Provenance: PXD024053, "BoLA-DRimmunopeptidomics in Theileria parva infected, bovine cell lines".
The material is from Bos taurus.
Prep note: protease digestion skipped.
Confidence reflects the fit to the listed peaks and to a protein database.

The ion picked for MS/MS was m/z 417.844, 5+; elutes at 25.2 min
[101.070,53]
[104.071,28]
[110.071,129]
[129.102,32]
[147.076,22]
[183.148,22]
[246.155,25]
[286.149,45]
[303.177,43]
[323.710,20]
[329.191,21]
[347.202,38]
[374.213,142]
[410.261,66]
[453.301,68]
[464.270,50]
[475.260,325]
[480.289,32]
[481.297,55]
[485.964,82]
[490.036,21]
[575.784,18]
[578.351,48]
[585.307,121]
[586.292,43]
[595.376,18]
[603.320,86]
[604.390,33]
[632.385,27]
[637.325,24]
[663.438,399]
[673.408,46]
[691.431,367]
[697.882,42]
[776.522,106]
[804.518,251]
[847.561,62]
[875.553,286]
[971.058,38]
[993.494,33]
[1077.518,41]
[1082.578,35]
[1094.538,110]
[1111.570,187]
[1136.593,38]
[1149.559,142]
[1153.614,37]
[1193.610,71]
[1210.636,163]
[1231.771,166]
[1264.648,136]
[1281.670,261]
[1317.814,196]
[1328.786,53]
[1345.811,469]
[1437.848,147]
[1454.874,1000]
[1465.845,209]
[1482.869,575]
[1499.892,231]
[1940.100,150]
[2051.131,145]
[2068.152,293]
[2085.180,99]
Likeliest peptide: RPRAPIIAVTRNHQTARQ
Probability correct: 99%
Formula: C88H153N35O24
Calculated monoisotopic mass: 2084.1828 Da
Explained intensity: 80%
Bonds covered: 14 of 17
Residues the ladder does not order: R1-R3, T10-R11
Fragment ions:
147.076 y1
303.177 y2
374.213 y3
475.260 y4
603.320 y5
1111.570 y9
1210.636 y10
1281.670 y11
697.882 y12++
410.261 b3
481.297 b4
578.351 b5
691.431 b6
804.518 b7
875.553 b8
1231.771 b11
1345.811 b12
673.408 b12++
1482.869 b13
286.149 y2-NH3
585.307 y5-H2O
586.292 y5-NH3
993.494 y8-NH3
1094.538 y9-NH3
1193.610 y10-NH3
1264.648 y11-NH3
464.270 b4-NH3
1328.786 b12-NH3
1465.845 b13-NH3
453.301 a4
663.438 a6
776.522 a7
847.561 a8
1317.814 a12
1454.874 a13
2085.180 parent
329.191 int TAR
595.376 int PIIAVT
101.070 imm. Q
110.071 imm. H